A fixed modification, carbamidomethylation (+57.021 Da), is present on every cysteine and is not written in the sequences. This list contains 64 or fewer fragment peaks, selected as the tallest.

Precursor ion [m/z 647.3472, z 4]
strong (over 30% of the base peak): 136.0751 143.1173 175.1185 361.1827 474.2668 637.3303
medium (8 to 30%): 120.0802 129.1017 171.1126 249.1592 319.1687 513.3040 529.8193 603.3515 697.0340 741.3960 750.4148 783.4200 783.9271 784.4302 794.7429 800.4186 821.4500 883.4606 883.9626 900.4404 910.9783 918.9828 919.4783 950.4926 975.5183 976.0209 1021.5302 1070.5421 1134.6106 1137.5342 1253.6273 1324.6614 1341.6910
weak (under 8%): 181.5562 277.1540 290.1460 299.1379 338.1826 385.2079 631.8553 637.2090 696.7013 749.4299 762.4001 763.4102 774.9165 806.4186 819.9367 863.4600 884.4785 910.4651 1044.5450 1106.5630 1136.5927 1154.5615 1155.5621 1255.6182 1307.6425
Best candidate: GLQTVHINENFAKLAEALYIADR (prob. 99%)
Modifications: none
Formula: C116H184N32O35
Calculated monoisotopic mass: 2585.3602 Da
Matched intensity: 79%
Bonds covered: 18 of 22
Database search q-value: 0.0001
Protein match: SNW domain-containing protein 1 (SNW1, Q13573)
Residues: 274-296
Neutral mass: 2585.360 Da
Peak assignments: 120.0802 -> Imm-F, 136.0751 -> Imm-Y, 143.1173 -> a2, 171.1126 -> b2, 175.1185 -> y1, 249.1592 -> int LY-CO, 277.1540 -> int LY, 290.1460 -> y2, 319.1687 -> y5(2+), 338.1826 -> int TVH, 361.1827 -> y3, 385.2079 -> int LAEA, 474.2668 -> y4, 631.8553 -> y11(2+), 637.3303 -> y5, 696.7013 -> y18(3+), 697.0340 -> y18(3+) iso1, 749.4299 -> b7, 750.4148 -> y6, 763.4102 -> y20(3+), 774.9165 -> b14-NH3(2+), 783.4200 -> b14(2+), 783.9271 -> b14(2+) iso1, 784.4302 -> b14(2+) iso2, 821.4500 -> y7, 883.4606 -> b16(2+), 883.9626 -> b16(2+) iso1, 910.4651 -> b17-NH3(2+), 918.9828 -> b17(2+), 919.4783 -> y16(2+), 950.4926 -> y8, 975.5183 -> b18(2+), 976.0209 -> y17(2+), 1021.5302 -> y9, 1044.5450 -> y18(2+), 1106.5630 -> b10, 1134.6106 -> y10, 1253.6273 -> b11, 1307.6425 -> b12-NH3, 1324.6614 -> b12

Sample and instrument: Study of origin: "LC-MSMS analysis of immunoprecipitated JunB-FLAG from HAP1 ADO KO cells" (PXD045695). The sample derives from Homo sapiens. Recorded for this sample: strain: HAP1; material: cells; genotype: ADO knockout, transfected with JUNB-FLAG plasmid; health: chronic myelogenous leukemia derived cell line; treatment: non-targeting control siRNA; dose: 25 nM siRNA; medium: IMDM; extract: JUNB-FLAG immunoprecipitation (Flag-Trap), Arg-C digest. Acquisition details: instrument Orbitrap Eclipse, fragmentation HCD.